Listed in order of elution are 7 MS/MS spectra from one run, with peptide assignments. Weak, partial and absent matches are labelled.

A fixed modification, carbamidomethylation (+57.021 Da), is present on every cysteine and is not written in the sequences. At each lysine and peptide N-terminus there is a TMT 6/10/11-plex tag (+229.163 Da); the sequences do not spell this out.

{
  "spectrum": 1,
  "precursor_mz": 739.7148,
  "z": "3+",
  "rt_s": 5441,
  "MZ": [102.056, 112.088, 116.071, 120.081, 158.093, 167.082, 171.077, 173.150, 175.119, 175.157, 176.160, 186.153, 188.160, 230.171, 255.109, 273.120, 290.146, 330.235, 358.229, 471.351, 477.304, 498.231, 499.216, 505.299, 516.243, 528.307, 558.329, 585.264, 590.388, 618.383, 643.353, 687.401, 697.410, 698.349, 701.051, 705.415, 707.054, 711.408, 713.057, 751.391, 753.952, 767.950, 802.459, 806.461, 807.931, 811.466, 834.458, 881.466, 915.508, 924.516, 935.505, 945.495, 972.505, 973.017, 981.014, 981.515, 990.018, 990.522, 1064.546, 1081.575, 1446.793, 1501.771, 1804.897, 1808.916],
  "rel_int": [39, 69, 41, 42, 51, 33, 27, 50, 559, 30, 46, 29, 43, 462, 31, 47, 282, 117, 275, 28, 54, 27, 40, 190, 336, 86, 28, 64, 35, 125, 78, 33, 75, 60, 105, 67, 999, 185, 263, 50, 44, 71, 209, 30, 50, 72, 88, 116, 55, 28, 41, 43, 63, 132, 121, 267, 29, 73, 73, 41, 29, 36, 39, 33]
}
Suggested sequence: QFLSETEKLS[+79.9663]PEDR
Confidence in the match: very high
Modified residues: phosphorylation on S10; Organism: Mus musculus; Residues the ladder does not order: P11-E12
Explained peaks: 102.056 [imm. E] | 112.088 [imm. R-NH3] | 120.081 [imm. F] | 158.093 [y1-NH3] | 175.119 [y1] | 230.171 [intact tag] | 273.120 [y2-NH3] | 290.146 [y2] | 330.235 [a1] | 358.229 [b1] | 471.351 [KL internal] | 477.304 [a2] | 498.231 [y4-H2O] | 499.216 [y4-NH3] | 505.299 [b2] | 516.243 [y4] | 528.307 [y7-H3PO4^2+] | 585.264 [y5-H3PO4] | 590.388 [a3] | 618.383 [b3] | 643.353 [y9-H3PO4^2+] | 687.401 [b4-H2O] | 698.349 [y6-H3PO4] | 705.415 [b4] | 707.054 [parent-H3PO4^3+] | 711.408 [b8^2+] | 751.391 [y11-H3PO4^2+] | 767.950 [b9^2+] | 802.459 [b10-H3PO4^2+] | 806.461 [a5] | 807.931 [y12-H3PO4^2+] | 834.458 [b5] | 881.466 [y13-H3PO4^2+] | 915.508 [b12-H3PO4^2+] | 935.505 [b6] | 973.017 [b13-H3PO4^2+] | 1064.546 [b7] | 1501.771 [y11-H3PO4]

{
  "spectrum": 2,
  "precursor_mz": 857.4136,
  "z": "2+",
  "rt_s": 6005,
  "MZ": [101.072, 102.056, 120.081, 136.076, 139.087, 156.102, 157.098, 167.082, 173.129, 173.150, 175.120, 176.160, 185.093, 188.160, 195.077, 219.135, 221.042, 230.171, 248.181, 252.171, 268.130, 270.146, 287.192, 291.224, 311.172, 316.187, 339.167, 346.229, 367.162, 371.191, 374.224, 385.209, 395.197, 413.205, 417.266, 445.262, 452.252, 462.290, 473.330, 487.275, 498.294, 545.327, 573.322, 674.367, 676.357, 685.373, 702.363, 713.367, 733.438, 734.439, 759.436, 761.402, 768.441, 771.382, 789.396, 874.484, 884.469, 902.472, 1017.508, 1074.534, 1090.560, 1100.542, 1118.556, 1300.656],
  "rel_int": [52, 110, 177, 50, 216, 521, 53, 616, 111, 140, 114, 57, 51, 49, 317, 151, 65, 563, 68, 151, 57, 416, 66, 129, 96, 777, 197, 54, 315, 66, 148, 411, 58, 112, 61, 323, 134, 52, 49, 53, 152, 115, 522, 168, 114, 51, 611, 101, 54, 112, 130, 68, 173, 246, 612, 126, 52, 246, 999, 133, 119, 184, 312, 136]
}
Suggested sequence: GSACRIVCT[+79.9663]QPR
Confidence in the match: moderate
Explained peaks: 101.072 [imm. Q] | 175.120 [y1] | 230.171 [intact tag] | 287.192 [b1] | 346.229 [a2] | 374.224 [b2] | 417.266 [a3] | 445.262 [b3] | 487.275 [b7^2+] | 761.402 [b5] | 874.484 [b6]

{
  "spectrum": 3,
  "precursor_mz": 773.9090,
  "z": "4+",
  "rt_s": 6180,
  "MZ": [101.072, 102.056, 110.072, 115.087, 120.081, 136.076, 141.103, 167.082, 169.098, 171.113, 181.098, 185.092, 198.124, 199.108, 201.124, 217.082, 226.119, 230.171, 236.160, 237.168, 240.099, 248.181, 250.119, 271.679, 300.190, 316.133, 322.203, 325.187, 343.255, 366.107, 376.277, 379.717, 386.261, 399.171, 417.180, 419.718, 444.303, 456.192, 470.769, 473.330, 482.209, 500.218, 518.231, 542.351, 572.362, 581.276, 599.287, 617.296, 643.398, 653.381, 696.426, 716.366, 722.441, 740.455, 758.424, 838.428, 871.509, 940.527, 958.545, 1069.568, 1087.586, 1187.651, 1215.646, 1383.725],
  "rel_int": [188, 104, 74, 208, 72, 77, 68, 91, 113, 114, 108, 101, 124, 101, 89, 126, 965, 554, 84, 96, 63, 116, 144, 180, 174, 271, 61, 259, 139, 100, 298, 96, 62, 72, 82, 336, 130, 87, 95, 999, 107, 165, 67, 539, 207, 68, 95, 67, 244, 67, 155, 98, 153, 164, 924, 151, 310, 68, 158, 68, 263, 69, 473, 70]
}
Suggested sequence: LTQADISEQPAM[+15.9949]TTVVPQVPTS[+79.9663]PK
Confidence in the match: very high
Modified residues: oxidation on M12 and phosphorylation on S22; Organism: Mus musculus; Residues the ladder does not order: P10-A11, M12-V19, P20-S22
Explained peaks: 101.072 [imm. Q] | 102.056 [imm. E] | 141.103 [PA-CO internal] | 169.098 [PA internal] | 171.113 [PT-CO internal] | 181.098 [PT-H2O internal] | 198.124 [QP-CO internal] | 199.108 [PT internal] | 201.124 [IS internal] | 217.082 [SE internal] | 226.119 [QP internal] | 230.171 [intact tag] | 237.168 [y2^2+] | 271.679 [y3-H3PO4^2+] | 316.133 [PAM[+15.9949] internal] | 322.203 [y4-H3PO4^2+] | 325.187 [VPQ internal] | 343.255 [b1] | 366.107 [PTS[+79.9663] internal] | 376.277 [y1] | 417.180 [PAM[+15.9949]T internal] | 419.718 [y5^2+] | 444.303 [b2] | 473.330 [y2] | 518.231 [PAM[+15.9949]TT internal] | 542.351 [y3-H3PO4] | 572.362 [b3] | 617.296 [PAM[+15.9949]TTV internal] | 643.398 [b4] | 740.455 [y5-H3PO4] | 758.424 [b5] | 838.428 [y5] | 871.509 [b6] | 940.527 [b7-H2O] | 958.545 [b7] | 1069.568 [b8-H2O] | 1087.586 [b8] | 1187.651 [a9] | 1215.646 [b9] | 1383.725 [b11]

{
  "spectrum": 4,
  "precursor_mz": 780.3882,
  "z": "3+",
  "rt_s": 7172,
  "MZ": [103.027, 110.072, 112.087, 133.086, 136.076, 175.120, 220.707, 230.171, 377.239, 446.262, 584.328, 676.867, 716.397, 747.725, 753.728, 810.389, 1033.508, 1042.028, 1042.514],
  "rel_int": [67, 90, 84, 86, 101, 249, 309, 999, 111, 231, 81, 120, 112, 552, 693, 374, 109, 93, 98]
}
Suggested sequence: FS[+79.9663]WGAEGQKPGFGYGGR
Confidence in the match: high
Modified residues: phosphorylation on S2; Residues the ladder does not order: S2-E6, G7-Q8, P10-G16
Explained peaks: 112.087 [imm. R-NH3] | 136.076 [imm. Y] | 175.120 [y1] | 230.171 [intact tag] | 377.239 [b1] | 446.262 [b2-H3PO4] | 584.328 [y9^2+] | 676.867 [y11^2+] | 716.397 [b9-H3PO4^2+] | 747.725 [parent-H3PO4^3+] | 810.389 [y8]

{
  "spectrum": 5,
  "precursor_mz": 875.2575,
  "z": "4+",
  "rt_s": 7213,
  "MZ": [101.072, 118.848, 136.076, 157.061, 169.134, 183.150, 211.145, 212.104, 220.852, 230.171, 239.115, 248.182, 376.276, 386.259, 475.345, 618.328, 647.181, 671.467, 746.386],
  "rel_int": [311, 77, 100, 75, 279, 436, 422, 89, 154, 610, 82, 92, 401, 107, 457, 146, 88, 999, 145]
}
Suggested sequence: EGTTQQLQTTS[+79.9663]PKPLVQQPILPVVK
Confidence in the match: low
Lower-ranked matches: EGTTQQLQTT[+79.9663]SPKPLVQQPILPVVK - very low; EGTTQQLQT[+79.9663]TSPKPLVQQPILPVVK - very low
Explained peaks, taking the likeliest candidate: 101.072 [imm. Q] | 183.150 [PL-CO internal] | 211.145 [PL internal] | 230.171 [intact tag] | 376.276 [y1] | 475.345 [y2] | 618.328 [b4] | 671.467 [y4] | 746.386 [b5]

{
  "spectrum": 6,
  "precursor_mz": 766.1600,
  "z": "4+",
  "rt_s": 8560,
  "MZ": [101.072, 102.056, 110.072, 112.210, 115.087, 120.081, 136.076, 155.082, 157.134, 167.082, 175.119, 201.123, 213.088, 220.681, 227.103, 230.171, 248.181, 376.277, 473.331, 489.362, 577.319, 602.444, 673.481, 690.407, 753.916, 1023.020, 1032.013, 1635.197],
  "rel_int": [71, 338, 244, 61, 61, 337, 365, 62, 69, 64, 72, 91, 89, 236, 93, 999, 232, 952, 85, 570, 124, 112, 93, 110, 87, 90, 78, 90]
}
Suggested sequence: EAFLNTEDKGDS[+79.9663]LDSVEALIK
Confidence in the match: low
Lower-ranked matches: EAFLNTEDKGDSLDS[+79.9663]VEALIK - low; EAFLNT[+79.9663]EDKGDSLDSVEALIK - very low
Organism: Mus musculus
Explained peaks, taking the likeliest candidate: 102.056 [imm. E] | 120.081 [imm. F] | 230.171 [intact tag] | 376.277 [y1] | 489.362 [y2] | 577.319 [b3] | 602.444 [y3] | 673.481 [y4] | 690.407 [b4] | 753.916 [b9^2+]

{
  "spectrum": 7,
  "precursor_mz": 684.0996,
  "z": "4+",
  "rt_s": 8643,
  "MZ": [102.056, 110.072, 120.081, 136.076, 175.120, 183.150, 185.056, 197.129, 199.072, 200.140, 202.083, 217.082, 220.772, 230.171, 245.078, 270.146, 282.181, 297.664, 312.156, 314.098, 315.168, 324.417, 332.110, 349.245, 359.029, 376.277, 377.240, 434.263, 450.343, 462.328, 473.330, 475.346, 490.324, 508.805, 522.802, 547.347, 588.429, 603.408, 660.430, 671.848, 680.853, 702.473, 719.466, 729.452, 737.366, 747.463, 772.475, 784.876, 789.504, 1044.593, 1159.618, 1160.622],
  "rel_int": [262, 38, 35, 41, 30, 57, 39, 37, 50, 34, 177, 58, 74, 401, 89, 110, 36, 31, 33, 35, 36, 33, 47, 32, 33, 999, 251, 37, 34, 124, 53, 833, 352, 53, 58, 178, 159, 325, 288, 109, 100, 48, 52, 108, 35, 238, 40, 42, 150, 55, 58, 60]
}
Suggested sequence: FIIGSVS[+79.9663]EDNSEDEISNLVK
Confidence in the match: high
Modified residues: phosphorylation on S7; Organism: Mus musculus; Residues the ladder does not order: V6-I15
Explained peaks: 102.056 [imm. E] | 120.081 [imm. F] | 199.072 [SE-H2O internal] | 202.083 [NS internal] | 217.082 [SE internal] | 230.171 [intact tag] | 245.078 [ED internal] | 314.098 [SED-H2O internal] | 315.168 [ISN internal] | 332.110 [SED internal] | 349.245 [a1] | 376.277 [y1] | 377.240 [b1] | 462.328 [a2] | 475.346 [y2] | 490.324 [b2] | 588.429 [y3] | 603.408 [b3] | 660.430 [b4] | 702.473 [y4] | 719.466 [a5] | 729.452 [b5-H2O] | 747.463 [b5] | 772.475 [y5-NH3] | 789.504 [y5] | 1044.593 [b8-H3PO4] | 1159.618 [b9-H3PO4] | 1160.622 [b9-H3PO4 iso1]

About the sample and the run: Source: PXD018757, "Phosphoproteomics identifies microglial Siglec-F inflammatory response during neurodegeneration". Sample origin: Mus musculus. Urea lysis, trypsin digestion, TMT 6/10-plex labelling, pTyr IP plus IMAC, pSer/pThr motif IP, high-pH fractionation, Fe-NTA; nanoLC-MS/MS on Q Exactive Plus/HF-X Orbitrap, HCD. Recorded for this sample: method: TMT labelled, phosphopeptide enrichment, LC-MS/MS. Cleavage enzyme: trypsin. Fragmentation used: HCD.